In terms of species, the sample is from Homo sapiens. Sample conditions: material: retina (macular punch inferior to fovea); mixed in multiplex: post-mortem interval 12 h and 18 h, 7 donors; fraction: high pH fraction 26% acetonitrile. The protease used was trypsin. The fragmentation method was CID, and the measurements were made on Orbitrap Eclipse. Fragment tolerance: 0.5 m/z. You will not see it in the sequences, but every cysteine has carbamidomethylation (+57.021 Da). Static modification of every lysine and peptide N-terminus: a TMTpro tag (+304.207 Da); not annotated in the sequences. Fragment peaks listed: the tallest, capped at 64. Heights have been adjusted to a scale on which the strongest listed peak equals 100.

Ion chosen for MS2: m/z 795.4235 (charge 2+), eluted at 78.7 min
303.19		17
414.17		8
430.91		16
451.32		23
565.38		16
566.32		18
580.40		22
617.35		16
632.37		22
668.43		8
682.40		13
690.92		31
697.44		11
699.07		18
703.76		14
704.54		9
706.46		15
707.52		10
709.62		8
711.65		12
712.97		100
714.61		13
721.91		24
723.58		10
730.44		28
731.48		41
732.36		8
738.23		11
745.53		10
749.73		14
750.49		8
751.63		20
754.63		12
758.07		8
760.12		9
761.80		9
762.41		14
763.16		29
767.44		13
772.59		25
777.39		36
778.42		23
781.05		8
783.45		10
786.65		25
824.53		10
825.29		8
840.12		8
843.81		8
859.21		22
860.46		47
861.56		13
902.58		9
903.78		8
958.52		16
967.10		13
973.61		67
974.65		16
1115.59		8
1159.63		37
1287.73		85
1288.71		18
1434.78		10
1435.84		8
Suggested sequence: NAAAVELWQHF
How sure: very high
Modifications: only the fixed ones
Chemical formula: C68[13C]7H109N17[15N]2O19
Theoretical neutral mass: 1588.8323 Da
Cleavages seen: 7 of 10
Order not fixed by the main ion series: N1-A4
Assigned peaks: {"y2": 303.19, "y3-NH3": 414.17, "y4": 617.35, "b4": 632.37, "b10++": 712.97, "y5": 730.44, "b5": 731.48, "b5 iso1": 732.36, "prec-H2O++": 786.65, "b6": 860.46, "b6 iso1": 861.56, "y7": 958.52, "b7": 973.61, "b7 iso1": 974.65, "b8": 1159.63, "b9": 1287.73, "b9 iso1": 1288.71}